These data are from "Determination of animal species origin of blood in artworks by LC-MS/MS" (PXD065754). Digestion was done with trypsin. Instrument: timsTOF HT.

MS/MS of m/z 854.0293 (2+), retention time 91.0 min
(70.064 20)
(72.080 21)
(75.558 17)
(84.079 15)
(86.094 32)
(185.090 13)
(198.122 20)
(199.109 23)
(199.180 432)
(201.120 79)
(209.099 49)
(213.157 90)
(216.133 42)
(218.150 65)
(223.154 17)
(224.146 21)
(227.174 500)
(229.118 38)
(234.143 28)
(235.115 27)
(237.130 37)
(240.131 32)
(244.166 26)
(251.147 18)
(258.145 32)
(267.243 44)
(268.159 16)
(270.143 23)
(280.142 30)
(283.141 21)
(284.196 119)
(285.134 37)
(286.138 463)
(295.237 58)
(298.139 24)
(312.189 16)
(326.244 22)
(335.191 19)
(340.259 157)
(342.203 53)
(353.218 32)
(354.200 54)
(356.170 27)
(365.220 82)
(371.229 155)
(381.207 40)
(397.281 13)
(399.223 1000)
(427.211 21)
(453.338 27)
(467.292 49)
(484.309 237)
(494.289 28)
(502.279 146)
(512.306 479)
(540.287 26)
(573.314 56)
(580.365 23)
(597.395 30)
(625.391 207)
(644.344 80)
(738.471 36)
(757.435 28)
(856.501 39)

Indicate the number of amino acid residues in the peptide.
A total of 16 residues.

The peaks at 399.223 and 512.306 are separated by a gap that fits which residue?
Spacing 113.083 -> leucine or isoleucine (L/I), residue mass 113.084.

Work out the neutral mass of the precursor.
By the relation M = (m/z − 1.00728) × 2, M is 1706.044 Da.

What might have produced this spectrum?
LLGDILIIVLAAHFAK [near certain, 99%]

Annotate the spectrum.
- Imm-V, 72.080
- Imm-L/I, 86.094
- a2, 199.180
- y2-NH3, 201.120
- internal-IV, 213.157
- y2, 218.150
- b2, 227.174
- internal-DI, 229.118
- internal-AAH, 280.142
- b3, 284.196
- internal-HF, 285.134
- internal-LGD, 286.138
- internal-IIV, 326.244
- internal-ILI, 340.259
- internal-DIL, 342.203
- internal-AHF, 356.170
- y3, 365.220
- a4, 371.229
- b4-H2O, 381.207
- internal-IVLA, 397.281
- b4, 399.223
- a5, 484.309
- y4, 502.279
- b5, 512.306
- y5, 573.314
- a6, 597.395
- b6, 625.391
- y6, 644.344
- b7, 738.471
- y7, 757.435
- y8, 856.501

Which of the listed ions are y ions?
y2, y3, y4, y5, y6, y7 and y8.

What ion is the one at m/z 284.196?
Peak m/z 284.196 -> b3: the first 3 residues (LLG), charge 1+.

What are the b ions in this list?
b2, b3, b4, b5, b6 and b7.